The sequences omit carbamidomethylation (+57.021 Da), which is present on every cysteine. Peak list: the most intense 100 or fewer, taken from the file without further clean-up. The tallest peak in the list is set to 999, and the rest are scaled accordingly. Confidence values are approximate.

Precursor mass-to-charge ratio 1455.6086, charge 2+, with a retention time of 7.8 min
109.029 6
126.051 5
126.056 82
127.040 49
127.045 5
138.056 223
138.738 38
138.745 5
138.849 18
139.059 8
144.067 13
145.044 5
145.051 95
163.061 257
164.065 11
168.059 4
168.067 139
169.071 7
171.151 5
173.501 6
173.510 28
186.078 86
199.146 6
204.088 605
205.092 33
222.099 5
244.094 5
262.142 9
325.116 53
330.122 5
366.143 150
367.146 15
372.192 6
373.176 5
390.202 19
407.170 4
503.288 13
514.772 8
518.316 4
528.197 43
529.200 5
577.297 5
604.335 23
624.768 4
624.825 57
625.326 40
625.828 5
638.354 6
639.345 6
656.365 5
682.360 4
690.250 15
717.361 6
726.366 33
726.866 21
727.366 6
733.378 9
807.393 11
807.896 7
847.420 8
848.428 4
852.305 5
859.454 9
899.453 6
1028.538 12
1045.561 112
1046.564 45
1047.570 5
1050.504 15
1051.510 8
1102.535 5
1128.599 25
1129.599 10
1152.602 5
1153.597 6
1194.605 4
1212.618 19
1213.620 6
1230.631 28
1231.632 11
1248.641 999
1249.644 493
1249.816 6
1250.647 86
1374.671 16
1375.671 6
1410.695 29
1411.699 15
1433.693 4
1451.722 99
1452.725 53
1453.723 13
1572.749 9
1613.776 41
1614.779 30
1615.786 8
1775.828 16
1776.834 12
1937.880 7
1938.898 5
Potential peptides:
1. VVNETIQDK with an N-glycan of about 1865 Da, composition not settled (0.90)
Explained peaks: 390.202 y3, 503.288 y4, 604.335 y5, 138.056 HexNAc fragment oxonium, 144.067 HexNAc fragment oxonium, 168.067 HexNAc-2H2O oxonium, 186.078 HexNAc-H2O oxonium, 204.088 HexNAc oxonium, 366.143 HexHexNAc oxonium, 528.197 Hex2HexNAc oxonium, 624.825 Y1(2+), 726.366 Y2(2+), 807.393 Y3(2+), 1045.561 Y0, 1248.641 Y1, 1451.722 Y2, 1613.776 Y3, 1775.828 Y4, 244.094 int. NE, 169.071 HexNAc-2H2O oxonium+i, 205.092 HexNAc oxonium+i, 367.146 HexHexNAc oxonium+i, 529.200 Hex2HexNAc oxonium+i, 625.326 Y1(2+)+i, 625.828 Y1(2+)+2i, 726.866 Y2(2+)+i, 727.366 Y2(2+)+2i, 807.896 Y3(2+)+i, 1046.564 Y0+i, 1047.570 Y0+2i, 1249.644 Y1+i, 1250.647 Y1+2i, 1452.725 Y2+i, 1453.723 Y2+2i, 1614.779 Y3+i, 1615.786 Y3+2i, 1776.834 Y4+i

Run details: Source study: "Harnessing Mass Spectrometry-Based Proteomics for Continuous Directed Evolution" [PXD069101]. This sample is of Saccharomyces cerevisiae origin. Yeast OrthoRep populations carrying the Arabidopsis methionine synthases AtMS1 or AtMS2 were continuously evolved under rising selenomethionine in methionine-free medium. Label-free untargeted proteomics compared evolved with unevolved (starter) populations of each enzyme to assess target enzyme abundance and host methionine metabolic adaptation. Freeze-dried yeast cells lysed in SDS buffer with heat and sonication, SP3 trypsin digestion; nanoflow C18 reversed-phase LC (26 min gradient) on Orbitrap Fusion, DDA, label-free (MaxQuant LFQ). Experimental condition: method: nano C18 LC, Orbitrap Fusion DDA, label-free. The digest was prepared with trypsin. The fragmentation method was HCD.